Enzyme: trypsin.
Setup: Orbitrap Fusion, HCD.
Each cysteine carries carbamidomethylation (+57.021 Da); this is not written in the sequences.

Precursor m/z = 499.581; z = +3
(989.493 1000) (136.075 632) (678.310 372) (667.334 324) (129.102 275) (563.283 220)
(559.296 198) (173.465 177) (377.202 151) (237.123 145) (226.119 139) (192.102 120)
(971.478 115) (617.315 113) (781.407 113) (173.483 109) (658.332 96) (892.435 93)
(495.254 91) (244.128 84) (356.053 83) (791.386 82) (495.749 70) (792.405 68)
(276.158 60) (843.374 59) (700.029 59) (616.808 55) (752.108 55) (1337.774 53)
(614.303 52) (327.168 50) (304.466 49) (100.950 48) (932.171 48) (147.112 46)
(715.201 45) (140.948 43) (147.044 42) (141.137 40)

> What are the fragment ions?
129.102 (y1-18), 136.075 (Y immonium), 147.112 (y1), 237.123 (a2), 244.128 (internal-DK), 276.158 (y2), 377.202 (y3), 495.254 (y8^2), 559.296 (y9^2), 563.283 (y4), 616.808 (y10^2), 658.332 (y11-18^2), 667.334 (y11^2), 678.310 (y5), 791.386 (y6), 892.435 (y7), 971.478 (y8-18), 989.493 (y8)

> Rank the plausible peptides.
  YTDKPTLDWTEK (99%)

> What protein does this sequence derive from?
Translation initiation factor eIF4G (tif471, B6JZC5), residues 746 to 757.